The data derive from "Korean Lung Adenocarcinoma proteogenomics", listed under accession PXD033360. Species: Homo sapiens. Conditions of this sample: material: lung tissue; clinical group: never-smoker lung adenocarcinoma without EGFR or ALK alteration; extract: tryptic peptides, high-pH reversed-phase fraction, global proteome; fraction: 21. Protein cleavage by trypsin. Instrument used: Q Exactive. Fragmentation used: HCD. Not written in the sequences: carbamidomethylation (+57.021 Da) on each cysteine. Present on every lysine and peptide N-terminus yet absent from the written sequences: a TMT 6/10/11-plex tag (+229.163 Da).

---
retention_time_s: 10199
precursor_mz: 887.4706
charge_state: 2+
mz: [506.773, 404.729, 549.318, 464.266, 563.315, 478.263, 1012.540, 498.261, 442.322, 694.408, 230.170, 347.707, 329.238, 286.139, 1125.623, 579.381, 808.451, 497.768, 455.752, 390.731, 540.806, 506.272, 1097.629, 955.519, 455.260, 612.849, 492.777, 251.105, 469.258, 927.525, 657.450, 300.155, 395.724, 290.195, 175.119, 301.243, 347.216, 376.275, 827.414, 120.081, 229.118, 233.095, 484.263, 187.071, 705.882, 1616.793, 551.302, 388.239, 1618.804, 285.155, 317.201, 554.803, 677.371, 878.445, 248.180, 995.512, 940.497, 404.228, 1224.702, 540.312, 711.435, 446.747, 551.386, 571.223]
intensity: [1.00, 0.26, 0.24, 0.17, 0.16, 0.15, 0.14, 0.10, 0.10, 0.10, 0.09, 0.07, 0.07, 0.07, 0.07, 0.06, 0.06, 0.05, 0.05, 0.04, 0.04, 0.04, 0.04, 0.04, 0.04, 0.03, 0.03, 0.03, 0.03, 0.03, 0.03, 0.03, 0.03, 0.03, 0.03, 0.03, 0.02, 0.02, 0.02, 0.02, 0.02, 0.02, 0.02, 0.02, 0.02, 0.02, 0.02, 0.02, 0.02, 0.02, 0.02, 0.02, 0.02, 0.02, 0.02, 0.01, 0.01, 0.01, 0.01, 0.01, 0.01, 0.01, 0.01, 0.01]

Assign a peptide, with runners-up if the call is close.
#1 VIHDNFGIVEGLMT	secure, 99%

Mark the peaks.
b7 2+: 506.773
b8 2+: 563.315
b7: 1012.540
b7-NH3 2+: 498.261
b2: 442.322
b4: 694.408
intact tag: 230.170
b1: 329.238
int VEG: 286.139
b8: 1125.623
b3: 579.381
b5: 808.451
b7-H2O 2+: 497.768
a8: 1097.629
b6: 955.519
b9 2+: 612.849
y2: 251.105
a6: 927.525
int EGL: 300.155
a1: 301.243
Imm-F: 120.081
int VE: 229.118
y2-H2O: 233.095
int EG: 187.071
b11 2+: 705.882
b8-NH3 2+: 554.803
b10 2+: 677.371
b7-NH3: 995.512
b9: 1224.702
a3: 551.386

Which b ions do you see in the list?
b1, b2, b3, b4, b5, b6, b7, b8, b9, b10 and b11.